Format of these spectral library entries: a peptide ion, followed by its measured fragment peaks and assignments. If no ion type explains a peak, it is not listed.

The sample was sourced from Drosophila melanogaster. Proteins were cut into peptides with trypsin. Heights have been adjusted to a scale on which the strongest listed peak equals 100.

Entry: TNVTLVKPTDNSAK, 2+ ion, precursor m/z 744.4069
129.103(19) [y_1-H2O] 130.087(6) [y_1-NH3] 147.113(10) [y_1]
187.146(4) [internal TL-CO] 201.124(7) [y_2-NH3] 215.140(7) [internal TL]
216.099(81) [b_2] 218.152(7) [y_2] 297.158(4) [b_3-H2O]
305.183(5) [y_3] 314.209(5) [internal VTL] 315.168(30) [b_3]
398.206(21) [b_4-H2O] 416.216(19) [b_4] 419.228(16) [y_4]
430.732(4) [y_8++] 511.290(23) [b_5-H2O] 529.300(16) [b_5]
587.329(14) [y_11++] 611.344(6) [b_6-NH3] 628.363(9) [b_6]
635.303(4) [y_6] 636.866(10) [y_12++] 714.345(14) [y_7-H2O]
732.355(100) [y_7] 735.410(4) [prec-H2O++] 735.901(11) [prec-NH3++]
842.441(6) [y_8-H2O] 860.448(50) [y_8] 959.516(45) [y_9]
1072.596(25) [y_10] 1173.646(33) [y_11] 1272.721(7) [y_12]
Conf.: 0.99

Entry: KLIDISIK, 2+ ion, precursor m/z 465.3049
129.102(100) [y_1-H2O] 130.086(25) [y_1-NH3] 147.113(34) [y_1]
225.161(6) [b_2-NH3] 242.188(9) [b_2] 260.198(8) [y_2]
316.151(8) [internal DIS] 342.204(13) [internal LID] 347.231(16) [y_3]
429.235(16) [internal IDIS] 460.316(16) [y_4] 575.342(11) [y_5]
688.427(35) [y_6] 801.513(18) [y_7]
Conf.: 0.99

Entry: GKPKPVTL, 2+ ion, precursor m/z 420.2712
132.104(21) [y_1] 169.099(23) [b_2-NH3] 186.126(48) [b_2]
215.142(7) [y_2-H2O] 233.153(50) [y_2] 280.169(6) [internal PVT-H2O]
298.180(35) [internal PVT] 325.228(6) [internal KPV] 327.717(5) [y_6++]
332.223(3) [y_3] 411.267(22) [prec-H2O++] 422.282(11) [internal PKPV]
426.276(6) [internal KPVT] 429.277(100) [y_4] 523.331(11) [internal PKPVT]
557.373(12) [y_5] 607.399(6) [b_6] 636.416(4) [y_6-H2O]
654.426(46) [y_6] 708.450(4) [b_7]
Conf.: 0.99

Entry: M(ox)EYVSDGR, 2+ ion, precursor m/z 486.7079
112.087(5) [imm R-NH3] 136.076(15) [imm Y] 158.092(11) [y_1-NH3]
175.119(100) [y_1] 232.141(24) [y_2] 249.091(9) [a_2]
277.088(8) [b_2] 434.201(19) [y_4] 533.270(19) [y_5]
696.329(18) [y_6]
Conf.: 0.99

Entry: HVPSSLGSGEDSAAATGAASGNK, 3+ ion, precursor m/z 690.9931
110.071(24) [imm H] 129.102(36) [y_1-H2O] 147.113(24) [y_1]
159.077(16) [internal SA] 173.093(15) [internal AT] 187.072(24) [internal GE]
209.140(53) [a_2] 237.135(97) [b_2] 244.130(12) [y_2-NH3]
302.101(15) [internal GED] 318.179(21) [y_3] 405.211(39) [y_4]
467.229(16) [b_10-H2O++] 476.245(39) [y_5] 524.743(13) [b_11-H2O++]
547.287(30) [y_6] 568.259(25) [b_12-H2O++] 577.263(27) [b_12++]
603.332(12) [b_6-H2O] 603.774(21) [b_13-H2O++] 604.306(100) [y_7]
612.777(15) [b_13++] 621.338(35) [b_6] 678.358(26) [b_7]
705.355(89) [y_8] 758.375(18) [y_9-H2O] 765.391(32) [b_8]
776.392(95) [y_9] 822.411(31) [b_9] 829.421(14) [y_10-H2O]
847.430(86) [y_10] 918.464(25) [y_11] 951.454(21) [b_10]
1005.496(14) [y_12] 1066.474(18) [b_11] 1135.503(28) [b_12-H2O]
1153.517(17) [b_12] 1224.549(23) [b_13]
Conf.: 0.99

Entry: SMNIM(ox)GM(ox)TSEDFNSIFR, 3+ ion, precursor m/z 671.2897
120.081(100) [imm F] 175.120(19) [y_1] 191.086(22) [a_2]
219.081(12) [b_2] 305.162(6) [y_2-NH3] 322.189(15) [y_2]
333.126(14) [b_3] 392.148(10) [internal EDF] 435.275(8) [y_3]
522.308(28) [y_4] 619.323(7) [y_5-NH3] 636.353(33) [y_5]
783.420(26) [y_6] 898.450(30) [y_7] 1027.497(19) [y_8]
1114.523(10) [y_9] 1215.579(8) [y_10]
Conf.: 0.99